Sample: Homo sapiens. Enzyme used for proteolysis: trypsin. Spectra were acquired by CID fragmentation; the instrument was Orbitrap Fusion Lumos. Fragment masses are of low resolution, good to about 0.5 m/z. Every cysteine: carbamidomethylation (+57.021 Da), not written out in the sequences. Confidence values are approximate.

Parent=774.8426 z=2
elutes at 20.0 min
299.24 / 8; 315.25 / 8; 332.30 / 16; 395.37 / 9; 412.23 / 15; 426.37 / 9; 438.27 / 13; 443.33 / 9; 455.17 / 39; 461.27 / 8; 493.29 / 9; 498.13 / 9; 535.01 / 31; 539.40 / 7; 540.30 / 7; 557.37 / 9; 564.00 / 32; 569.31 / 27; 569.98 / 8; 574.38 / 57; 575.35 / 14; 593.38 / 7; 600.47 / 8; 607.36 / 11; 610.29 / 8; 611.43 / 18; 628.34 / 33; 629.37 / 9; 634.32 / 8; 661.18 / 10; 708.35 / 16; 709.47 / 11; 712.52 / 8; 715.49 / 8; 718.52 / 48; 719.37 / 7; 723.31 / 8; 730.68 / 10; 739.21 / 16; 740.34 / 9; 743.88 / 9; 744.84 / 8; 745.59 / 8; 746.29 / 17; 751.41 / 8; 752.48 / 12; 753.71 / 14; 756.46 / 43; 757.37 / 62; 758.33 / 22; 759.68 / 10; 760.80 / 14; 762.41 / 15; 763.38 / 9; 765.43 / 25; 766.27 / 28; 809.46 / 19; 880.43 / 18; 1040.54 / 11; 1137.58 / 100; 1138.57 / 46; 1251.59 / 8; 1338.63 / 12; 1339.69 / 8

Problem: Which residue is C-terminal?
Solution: Lysine [K].

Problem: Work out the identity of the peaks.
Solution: [(493.29, "y4"), (607.36, "y5"), (708.35, "y6"), (809.46, "y7"), (880.43, "y8"), (1040.54, "y9"), (1137.58, "y10"), (569.31, "y10²⁺"), (1251.59, "y11"), (1338.63, "y12"), (718.52, "y13²⁺"), (412.23, "b4"), (395.37, "b4-NH3"), (723.31, "b7-NH3"), (1138.57, "y10 M+1"), (1339.69, "y12 M+1")]

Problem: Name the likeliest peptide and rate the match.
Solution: LPSNPCATTNACDK (99%)

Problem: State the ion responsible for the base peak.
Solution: That's y10 at m/z 1137.58, in other words the last 10 residues (PCATTNACDK), charge 1+.

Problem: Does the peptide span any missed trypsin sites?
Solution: Count: 0.

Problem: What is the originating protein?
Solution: Keratin, type I cuticular Ha3-I (KRT33A, O76009), residues 367 to 380.